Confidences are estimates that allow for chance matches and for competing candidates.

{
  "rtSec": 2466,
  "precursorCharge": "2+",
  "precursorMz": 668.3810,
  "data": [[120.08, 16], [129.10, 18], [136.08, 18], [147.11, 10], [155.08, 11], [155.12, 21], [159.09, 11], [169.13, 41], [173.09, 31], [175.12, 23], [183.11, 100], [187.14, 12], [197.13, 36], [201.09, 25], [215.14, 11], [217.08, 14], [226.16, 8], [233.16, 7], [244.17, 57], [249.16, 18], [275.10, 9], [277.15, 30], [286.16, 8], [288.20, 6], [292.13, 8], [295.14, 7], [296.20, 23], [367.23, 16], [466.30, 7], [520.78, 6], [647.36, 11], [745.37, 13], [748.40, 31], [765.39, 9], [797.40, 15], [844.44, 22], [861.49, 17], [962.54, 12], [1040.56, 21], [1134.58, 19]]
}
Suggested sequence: [+26.0157]-VGIPVVAVESDPK
Assignment confidence: 80%
Also possible: other 20%
Explained peaks: 129.10: y1-H2O | 147.11: y1 | 155.12: a2 | 183.11: b2 | 226.16: y2-H2O | 244.17: y2 | 296.20: b3 | 367.23: GIPV internal | 466.30: PVVAV internal | 520.78: y10 2+ | 745.37: y7 | 844.44: y8 | 1040.56: y10

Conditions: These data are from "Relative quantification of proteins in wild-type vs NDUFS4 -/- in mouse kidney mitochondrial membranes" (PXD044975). The sample derives from Mus musculus. Sample conditions: material: kidney mitochondrial membranes; genotype: wild type; health: healthy; time: age 4-5 weeks. The digestion used trypsin. These are HCD spectra acquired on Q Exactive HF.